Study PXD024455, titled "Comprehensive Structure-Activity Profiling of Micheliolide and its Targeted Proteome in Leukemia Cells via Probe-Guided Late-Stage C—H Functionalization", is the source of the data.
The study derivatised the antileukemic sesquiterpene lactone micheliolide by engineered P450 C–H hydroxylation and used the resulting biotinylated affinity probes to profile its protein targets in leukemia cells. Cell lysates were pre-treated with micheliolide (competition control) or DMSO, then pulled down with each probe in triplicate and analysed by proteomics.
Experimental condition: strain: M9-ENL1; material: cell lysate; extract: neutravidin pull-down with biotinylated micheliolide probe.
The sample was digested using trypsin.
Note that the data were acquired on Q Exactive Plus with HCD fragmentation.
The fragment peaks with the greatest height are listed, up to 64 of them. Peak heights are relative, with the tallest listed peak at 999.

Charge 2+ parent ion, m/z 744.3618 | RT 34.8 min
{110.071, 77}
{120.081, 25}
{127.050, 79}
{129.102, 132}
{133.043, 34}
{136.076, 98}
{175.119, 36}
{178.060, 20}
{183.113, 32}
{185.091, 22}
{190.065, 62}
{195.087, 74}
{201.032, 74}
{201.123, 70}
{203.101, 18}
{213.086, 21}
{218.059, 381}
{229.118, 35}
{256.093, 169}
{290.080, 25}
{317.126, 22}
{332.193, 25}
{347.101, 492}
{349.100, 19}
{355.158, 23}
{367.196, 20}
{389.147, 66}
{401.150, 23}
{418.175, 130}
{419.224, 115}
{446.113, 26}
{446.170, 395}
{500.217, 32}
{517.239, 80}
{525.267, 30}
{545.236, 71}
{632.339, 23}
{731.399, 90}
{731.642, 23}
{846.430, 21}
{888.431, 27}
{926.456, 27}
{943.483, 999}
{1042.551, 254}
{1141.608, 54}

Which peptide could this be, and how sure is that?
  GC[+57.0215]EVVPDVNVSGQK (0.99)

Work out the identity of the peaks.
* 332.193 = y3
* 419.224 = y4
* 632.339 = y6
* 731.399 = y7
* 846.430 = y8
* 943.483 = y9
* 1042.551 = y10
* 218.059 = b2
* 347.101 = b3
* 446.170 = b4
* 545.236 = b5
* 129.102 = y1-H2O
* 926.456 = y9-NH3
* 190.065 = a2
* 418.175 = a4
* 517.239 = a5
* 185.091 = internal-PD-CO
* 201.123 = internal-EV-CO
* 213.086 = internal-PD
* 229.118 = internal-EV
* 290.080 = internal-C[+57.0215]E
* 389.147 = internal-C[+57.0215]EV
* 525.267 = internal-PDVNV
* 133.043 = imm(C(cam))

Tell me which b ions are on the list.
b2, b3, b4 and b5.